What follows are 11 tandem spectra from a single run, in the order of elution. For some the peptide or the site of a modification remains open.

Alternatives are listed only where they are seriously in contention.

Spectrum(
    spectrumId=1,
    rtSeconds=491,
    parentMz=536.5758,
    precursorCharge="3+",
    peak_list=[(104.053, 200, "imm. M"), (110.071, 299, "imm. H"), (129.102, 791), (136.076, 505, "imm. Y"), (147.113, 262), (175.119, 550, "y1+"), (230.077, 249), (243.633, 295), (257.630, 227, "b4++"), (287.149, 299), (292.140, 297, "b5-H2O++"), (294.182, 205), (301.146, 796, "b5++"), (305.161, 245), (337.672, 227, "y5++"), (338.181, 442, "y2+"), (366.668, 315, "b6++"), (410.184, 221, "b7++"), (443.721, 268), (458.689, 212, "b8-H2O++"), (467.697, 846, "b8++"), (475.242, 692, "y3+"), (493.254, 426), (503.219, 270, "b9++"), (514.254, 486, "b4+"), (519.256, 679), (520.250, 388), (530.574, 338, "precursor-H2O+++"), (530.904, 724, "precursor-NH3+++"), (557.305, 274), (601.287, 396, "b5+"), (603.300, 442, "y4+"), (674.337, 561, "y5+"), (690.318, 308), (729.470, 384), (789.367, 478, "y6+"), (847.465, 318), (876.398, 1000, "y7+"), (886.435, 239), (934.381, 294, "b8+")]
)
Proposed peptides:
1. YRGHSMSDAQHYR, probability 99%
Chemical formula: C67H98N24O21S
Precursor mass error: -0.2 ppm
Share of listed intensity explained: 66%
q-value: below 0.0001

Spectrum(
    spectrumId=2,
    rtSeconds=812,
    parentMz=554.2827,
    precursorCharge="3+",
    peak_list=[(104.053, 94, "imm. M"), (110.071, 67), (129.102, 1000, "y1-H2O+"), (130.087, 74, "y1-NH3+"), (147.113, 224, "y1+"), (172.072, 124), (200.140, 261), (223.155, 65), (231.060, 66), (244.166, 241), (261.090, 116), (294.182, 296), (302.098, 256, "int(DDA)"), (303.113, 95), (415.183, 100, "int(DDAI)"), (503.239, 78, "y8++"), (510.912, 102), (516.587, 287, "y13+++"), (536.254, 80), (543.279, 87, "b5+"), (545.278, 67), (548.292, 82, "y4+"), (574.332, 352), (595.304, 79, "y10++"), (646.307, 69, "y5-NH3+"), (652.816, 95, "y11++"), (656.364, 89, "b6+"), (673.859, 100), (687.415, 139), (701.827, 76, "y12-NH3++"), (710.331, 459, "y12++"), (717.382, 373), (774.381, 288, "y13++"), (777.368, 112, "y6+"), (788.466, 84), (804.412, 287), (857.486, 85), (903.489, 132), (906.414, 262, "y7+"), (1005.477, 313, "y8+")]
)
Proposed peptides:
1. IKDDAIVENDRMNK, probability 99%
Chemical formula: C68H117N21O25S
Precursor mass error: +0.8 ppm
Share of listed intensity explained: 57%
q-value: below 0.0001
Likely co-fragmented peptide: NLSKDTVDTLGNQKK, charge 3, m/z 554.30; its peaks: y5+ 574.33, y6+ 687.42, y7+ 788.47, y8+ 903.49

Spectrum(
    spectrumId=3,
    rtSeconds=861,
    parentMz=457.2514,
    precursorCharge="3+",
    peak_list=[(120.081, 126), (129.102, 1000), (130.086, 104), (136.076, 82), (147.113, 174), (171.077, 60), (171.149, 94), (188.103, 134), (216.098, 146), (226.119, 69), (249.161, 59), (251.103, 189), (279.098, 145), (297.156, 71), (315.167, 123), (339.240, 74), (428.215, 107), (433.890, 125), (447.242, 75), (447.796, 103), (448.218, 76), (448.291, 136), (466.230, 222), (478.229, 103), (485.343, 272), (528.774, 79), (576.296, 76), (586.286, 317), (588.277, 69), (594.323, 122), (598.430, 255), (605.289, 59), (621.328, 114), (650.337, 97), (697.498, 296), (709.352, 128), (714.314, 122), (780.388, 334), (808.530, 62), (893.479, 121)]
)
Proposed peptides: no reliable match
Some peaks fit a peptide that may have been co-isolated: AKDYIADKGFDK, charge 3, m/z 457.57; its peaks: y1+ 147.11, b3+ 315.17, y4+ 466.23, b4+ 478.23, y5+ 594.32, y6+ 709.35, y7+ 780.39, y8+ 893.48

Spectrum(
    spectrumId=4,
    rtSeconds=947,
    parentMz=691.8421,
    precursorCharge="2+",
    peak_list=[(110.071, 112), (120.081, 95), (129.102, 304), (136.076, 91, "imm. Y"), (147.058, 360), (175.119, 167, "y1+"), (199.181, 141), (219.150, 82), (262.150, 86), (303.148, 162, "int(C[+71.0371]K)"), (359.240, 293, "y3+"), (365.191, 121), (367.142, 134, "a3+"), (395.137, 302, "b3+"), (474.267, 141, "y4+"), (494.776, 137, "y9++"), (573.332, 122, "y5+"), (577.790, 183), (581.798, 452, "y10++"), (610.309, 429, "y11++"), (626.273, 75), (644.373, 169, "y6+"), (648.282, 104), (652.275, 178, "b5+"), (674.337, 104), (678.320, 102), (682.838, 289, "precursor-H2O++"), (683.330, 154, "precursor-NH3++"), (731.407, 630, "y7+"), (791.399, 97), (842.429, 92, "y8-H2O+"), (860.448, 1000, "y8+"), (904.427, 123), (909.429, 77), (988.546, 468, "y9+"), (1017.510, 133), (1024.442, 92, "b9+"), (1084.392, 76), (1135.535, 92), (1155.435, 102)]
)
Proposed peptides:
1. YGC[+71.0371]KESAVDAIR, probability 90%

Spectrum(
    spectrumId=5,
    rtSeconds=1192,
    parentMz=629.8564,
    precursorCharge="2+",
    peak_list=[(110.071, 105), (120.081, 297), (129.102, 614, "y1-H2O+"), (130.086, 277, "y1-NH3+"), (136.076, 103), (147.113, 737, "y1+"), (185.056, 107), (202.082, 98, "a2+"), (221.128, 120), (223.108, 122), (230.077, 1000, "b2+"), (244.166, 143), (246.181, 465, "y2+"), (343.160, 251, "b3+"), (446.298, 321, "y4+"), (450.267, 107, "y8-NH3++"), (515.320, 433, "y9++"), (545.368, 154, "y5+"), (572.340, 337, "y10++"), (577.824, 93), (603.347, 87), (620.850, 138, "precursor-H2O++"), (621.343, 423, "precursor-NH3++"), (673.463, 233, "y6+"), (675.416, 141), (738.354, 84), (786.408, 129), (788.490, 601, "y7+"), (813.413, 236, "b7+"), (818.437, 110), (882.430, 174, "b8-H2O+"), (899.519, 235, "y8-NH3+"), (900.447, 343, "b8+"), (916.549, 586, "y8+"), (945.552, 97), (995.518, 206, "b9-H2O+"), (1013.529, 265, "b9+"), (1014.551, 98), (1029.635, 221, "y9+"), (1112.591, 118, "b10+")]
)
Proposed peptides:
1. DNLQDKVSIVK, probability 99%
Chemical formula: C54H95N15O19
Precursor mass error: +4.3 ppm
Share of listed intensity explained: 82%
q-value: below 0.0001

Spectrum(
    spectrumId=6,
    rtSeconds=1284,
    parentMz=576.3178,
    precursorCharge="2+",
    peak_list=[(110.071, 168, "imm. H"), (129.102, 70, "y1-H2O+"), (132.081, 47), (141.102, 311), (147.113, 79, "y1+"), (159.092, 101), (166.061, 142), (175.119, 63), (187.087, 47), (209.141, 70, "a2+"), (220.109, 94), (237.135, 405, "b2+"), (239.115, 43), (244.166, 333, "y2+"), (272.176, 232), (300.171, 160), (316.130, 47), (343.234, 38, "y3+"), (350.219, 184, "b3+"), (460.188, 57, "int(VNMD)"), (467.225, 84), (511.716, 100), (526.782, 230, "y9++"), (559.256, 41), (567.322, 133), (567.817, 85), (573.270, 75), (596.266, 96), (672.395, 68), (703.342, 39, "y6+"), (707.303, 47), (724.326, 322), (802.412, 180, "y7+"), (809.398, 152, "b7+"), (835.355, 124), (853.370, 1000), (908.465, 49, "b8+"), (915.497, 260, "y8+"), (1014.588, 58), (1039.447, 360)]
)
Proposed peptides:
1. VHIVNMDVPK, probability 99%
Chemical formula: C51H86N14O14S
Precursor mass error: +3.6 ppm
Share of listed intensity explained: 37%
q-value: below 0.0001
Likely co-fragmented peptide: IWEQEYER, charge 2, m/z 576.77; its peaks: y1+ 175.12, b2+ 300.17, y3+ 467.23, y4+ 596.27, y5+ 724.33, y6+ 853.37, y7+ 1039.45

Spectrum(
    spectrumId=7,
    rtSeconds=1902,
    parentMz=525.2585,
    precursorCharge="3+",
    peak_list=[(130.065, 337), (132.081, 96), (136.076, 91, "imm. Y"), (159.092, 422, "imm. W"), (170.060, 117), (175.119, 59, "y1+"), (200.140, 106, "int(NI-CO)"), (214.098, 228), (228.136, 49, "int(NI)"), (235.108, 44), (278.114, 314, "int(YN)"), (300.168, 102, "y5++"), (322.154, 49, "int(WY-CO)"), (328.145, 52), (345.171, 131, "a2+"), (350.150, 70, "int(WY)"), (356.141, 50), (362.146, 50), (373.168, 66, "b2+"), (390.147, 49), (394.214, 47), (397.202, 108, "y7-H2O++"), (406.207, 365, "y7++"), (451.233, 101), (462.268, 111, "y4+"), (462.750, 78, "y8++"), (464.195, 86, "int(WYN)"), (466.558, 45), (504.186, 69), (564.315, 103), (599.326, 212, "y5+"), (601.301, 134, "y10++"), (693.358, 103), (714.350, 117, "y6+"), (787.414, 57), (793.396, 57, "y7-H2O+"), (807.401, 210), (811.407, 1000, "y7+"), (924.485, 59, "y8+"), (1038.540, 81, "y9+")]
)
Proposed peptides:
1. WWYNIPDHTVSR, probability 99%
Chemical formula: C74H100N20O19
Precursor mass error: +4.0 ppm
Share of listed intensity explained: 69%
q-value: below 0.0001
Likely co-fragmented peptide: GALNEIFER, charge 2, m/z 524.78; its peaks: y3+ 451.23, y4+ 564.32, y5+ 693.36, y6+ 807.40

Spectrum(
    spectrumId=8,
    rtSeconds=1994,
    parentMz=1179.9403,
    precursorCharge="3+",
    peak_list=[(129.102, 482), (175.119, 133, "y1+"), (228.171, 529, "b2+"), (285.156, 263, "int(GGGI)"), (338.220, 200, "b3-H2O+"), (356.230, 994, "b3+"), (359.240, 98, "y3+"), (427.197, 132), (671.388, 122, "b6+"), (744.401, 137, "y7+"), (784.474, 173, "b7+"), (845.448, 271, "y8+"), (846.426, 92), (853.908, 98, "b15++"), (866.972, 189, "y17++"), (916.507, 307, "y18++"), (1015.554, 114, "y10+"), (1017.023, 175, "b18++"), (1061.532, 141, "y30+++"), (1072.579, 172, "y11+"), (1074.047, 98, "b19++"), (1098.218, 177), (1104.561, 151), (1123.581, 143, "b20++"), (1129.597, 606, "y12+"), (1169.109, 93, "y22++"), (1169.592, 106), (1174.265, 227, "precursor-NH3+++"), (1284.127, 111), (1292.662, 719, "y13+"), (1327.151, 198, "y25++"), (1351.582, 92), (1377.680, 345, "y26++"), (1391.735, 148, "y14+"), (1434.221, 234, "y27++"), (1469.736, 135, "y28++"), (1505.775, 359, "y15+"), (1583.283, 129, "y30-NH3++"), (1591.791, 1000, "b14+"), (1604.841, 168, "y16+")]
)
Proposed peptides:
1. VKQPFALTSNDENFDVKVNVYGGGITGQAEAIR, probability 99%
Chemical formula: C156H245N43O51
Precursor mass error: +2.6 ppm
Share of listed intensity explained: 87%
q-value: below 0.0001

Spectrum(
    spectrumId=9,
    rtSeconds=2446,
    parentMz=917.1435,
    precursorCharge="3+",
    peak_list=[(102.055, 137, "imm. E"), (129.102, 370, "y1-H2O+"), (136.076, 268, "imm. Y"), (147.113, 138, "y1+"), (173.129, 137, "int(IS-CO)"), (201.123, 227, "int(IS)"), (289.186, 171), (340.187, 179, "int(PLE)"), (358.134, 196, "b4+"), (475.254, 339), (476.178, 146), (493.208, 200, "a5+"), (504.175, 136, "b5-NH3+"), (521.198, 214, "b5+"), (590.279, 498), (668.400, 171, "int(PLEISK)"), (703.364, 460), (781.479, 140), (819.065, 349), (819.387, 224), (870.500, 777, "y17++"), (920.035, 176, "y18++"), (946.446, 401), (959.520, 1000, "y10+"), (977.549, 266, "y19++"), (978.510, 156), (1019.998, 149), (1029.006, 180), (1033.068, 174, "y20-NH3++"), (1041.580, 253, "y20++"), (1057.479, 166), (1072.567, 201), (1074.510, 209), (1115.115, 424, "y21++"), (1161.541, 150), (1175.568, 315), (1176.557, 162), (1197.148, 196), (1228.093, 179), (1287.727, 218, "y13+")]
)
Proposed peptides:
1. ADGNYFQDVPLEISKLPTGSLSVNGK, probability 90%
Chemical formula: C122H193N31O41
Precursor mass error: +4.2 ppm
Share of listed intensity explained: 54%
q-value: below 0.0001

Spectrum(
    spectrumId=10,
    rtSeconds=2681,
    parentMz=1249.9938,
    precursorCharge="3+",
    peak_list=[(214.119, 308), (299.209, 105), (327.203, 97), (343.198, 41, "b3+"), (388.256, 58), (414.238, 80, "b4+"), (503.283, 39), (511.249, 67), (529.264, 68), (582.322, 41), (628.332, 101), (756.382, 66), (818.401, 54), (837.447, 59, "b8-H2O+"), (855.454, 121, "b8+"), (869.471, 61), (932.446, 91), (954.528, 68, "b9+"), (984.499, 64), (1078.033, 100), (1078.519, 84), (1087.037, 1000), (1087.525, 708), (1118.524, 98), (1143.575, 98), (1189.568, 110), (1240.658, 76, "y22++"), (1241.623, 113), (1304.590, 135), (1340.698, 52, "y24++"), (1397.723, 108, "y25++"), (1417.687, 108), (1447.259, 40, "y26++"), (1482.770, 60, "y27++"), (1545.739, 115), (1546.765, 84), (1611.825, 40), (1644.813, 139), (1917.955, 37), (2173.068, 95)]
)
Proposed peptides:
1. TLQALEQAVNSLNLNLDNTEDIVHSKQNIVSAQK, probability 60%
2. none of these, probability 40%
Likely co-fragmented peptide: GGVIPGTSSVVQLDAWNWEDAAVK, charge 2, m/z 1250.13; its peaks: b3+ 214.12, b4+ 327.20, y4+ 388.26, y5+ 503.28, b7+ 582.32, y7+ 818.40, y8+ 932.45, y9+ 1118.52, y10+ 1189.57, y11+ 1304.59, y13+ 1545.74, y14+ 1644.81, y20+ 2173.07

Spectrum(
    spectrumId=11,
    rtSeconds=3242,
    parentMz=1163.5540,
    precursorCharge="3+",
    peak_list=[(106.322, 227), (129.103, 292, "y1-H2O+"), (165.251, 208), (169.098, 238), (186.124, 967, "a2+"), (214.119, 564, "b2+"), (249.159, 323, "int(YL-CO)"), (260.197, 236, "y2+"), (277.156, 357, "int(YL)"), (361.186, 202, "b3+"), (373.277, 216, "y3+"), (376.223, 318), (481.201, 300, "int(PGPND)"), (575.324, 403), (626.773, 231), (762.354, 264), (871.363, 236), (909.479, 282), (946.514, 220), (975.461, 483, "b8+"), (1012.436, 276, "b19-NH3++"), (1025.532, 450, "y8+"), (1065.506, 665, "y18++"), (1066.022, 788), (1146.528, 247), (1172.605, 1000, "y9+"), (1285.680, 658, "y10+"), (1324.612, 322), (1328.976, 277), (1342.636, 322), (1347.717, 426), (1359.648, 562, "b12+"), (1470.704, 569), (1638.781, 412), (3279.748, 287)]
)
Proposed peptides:
1. NVFSVQYHPEASPGPNDSNYLFDNFFELIK, probability 90%
Chemical formula: C162H226N38O49
Precursor mass error: +1.2 ppm
Share of listed intensity explained: 55%
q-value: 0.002

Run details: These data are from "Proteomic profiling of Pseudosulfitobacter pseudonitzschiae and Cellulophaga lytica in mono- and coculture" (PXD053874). Species listed for the study: Cellulophaga lytica and Pseudosulfitobacter pseudonitzschiae. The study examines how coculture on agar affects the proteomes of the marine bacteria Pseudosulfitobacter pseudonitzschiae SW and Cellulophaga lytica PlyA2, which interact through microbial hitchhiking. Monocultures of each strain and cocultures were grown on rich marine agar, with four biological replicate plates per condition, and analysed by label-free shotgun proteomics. The sample: material: cells from agar colonies; medium: RMAR agar (1.2% agar). The peptides result from digestion with trypsin. Instrument: Orbitrap Exploris 480, HCD.